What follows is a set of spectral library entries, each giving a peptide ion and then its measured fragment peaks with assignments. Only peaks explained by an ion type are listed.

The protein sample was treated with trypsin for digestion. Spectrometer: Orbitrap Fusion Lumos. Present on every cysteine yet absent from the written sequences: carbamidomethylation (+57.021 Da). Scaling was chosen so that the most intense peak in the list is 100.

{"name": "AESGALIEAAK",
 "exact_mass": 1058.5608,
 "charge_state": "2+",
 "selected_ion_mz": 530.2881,
 "MZ": [101.070,102.055,129.065,129.102,130.086,145.060,147.113,173.092,198.086,201.087,216.098,217.081,218.149,242.150,243.133,288.118,289.188,314.171,327.130,329.182,385.207,398.165,400.217,416.178,418.229,421.241,511.248,644.398,715.440,772.455,859.486,970.520],
 "h": [2,20,3,15,8,7,17,84,5,57,12,2,8,3,3,4,14,5,7,9,3,4,5,3,28,4,3,34,16,30,100,4],
 "annotation": ["int GA-CO","Imm-E","int GA","y1-H2O","y1-NH3","int SG","y1","a2","int SGA-H2O","b2","int SGA","int ES","y2","int GAL","int IE","b3","y3","int IEA","b4-H2O","int SGAL","int IEAA","b5-H2O","y4-H2O","b5","y4","y9-H2O(2+)","b6-H2O","y6","y7","y8","y9","y10-H2O"]}
ID confidence: 99%